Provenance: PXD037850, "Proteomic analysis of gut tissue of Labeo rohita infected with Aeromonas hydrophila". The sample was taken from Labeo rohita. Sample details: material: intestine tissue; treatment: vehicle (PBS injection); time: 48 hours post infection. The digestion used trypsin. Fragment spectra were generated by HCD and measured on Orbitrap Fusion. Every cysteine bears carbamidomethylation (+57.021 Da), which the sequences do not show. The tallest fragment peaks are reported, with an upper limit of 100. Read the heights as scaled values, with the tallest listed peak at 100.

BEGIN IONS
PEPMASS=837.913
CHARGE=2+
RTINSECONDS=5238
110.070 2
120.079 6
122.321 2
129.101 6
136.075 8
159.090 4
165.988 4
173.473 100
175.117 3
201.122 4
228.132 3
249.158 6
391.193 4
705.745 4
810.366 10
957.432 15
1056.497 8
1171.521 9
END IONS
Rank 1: LYNLDVFGYDVNSR (0.90)
Modifications: none | Calculated monoisotopic mass: 1673.8049 Da | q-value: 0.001 | Observed mass: 1673.811 Da | Residues the ladder does not order: L1-N3, G8-S13
Ions assigned:
| m/z | ion |
|---|---|
| 175.117 | y1 +R |
| 810.366 | y7 |
| 957.432 | y8 +F |
| 1056.497 | y9 +V |
| 1171.521 | y10 +D |
| 391.193 | b3 +LYN |
| 249.158 | a2 |
| 120.079 | Imm-F |
| 136.075 | Imm-Y |